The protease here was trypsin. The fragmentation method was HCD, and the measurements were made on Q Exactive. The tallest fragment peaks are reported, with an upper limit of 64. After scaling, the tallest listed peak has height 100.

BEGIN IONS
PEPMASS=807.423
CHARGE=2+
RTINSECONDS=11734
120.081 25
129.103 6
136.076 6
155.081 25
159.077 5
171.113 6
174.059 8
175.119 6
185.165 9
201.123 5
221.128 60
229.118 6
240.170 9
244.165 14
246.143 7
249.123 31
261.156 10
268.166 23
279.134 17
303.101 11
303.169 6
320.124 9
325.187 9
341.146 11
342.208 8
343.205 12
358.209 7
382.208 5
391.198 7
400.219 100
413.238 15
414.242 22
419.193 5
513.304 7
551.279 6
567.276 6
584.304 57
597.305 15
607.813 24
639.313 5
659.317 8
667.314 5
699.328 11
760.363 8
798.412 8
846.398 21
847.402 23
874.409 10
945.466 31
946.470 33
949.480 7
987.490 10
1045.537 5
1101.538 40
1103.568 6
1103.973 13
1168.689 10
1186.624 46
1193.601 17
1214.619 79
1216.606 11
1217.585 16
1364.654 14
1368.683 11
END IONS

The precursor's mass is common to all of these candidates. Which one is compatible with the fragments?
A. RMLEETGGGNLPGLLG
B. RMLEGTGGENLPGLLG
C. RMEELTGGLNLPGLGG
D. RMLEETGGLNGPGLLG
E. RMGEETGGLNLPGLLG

RMEELTGGLNLPGLGG, labeled C. The counts of b and y ions that match are 3 for A, 0 for B, 13 for C, 7 for D and 0 for E.

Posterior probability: 0.99
Fragment matches: {"246.143": "y3 +LGG", "303.169": "y4 +G", "400.219": "y5 +P", "513.304": "y6 +L", "659.317": "b5", "760.363": "b6 +T", "874.409": "b8 +GG", "987.490": "b9 +L", "1101.538": "b10 +N", "551.279": "b10(2+)", "1214.619": "b11 +L", "607.813": "b11(2+)", "1368.683": "b13 +PG", "1186.624": "a11", "798.412": "prec-18(2+)", "268.166": "int. LPG", "325.187": "int. NLP", "382.208": "int. NLPG"}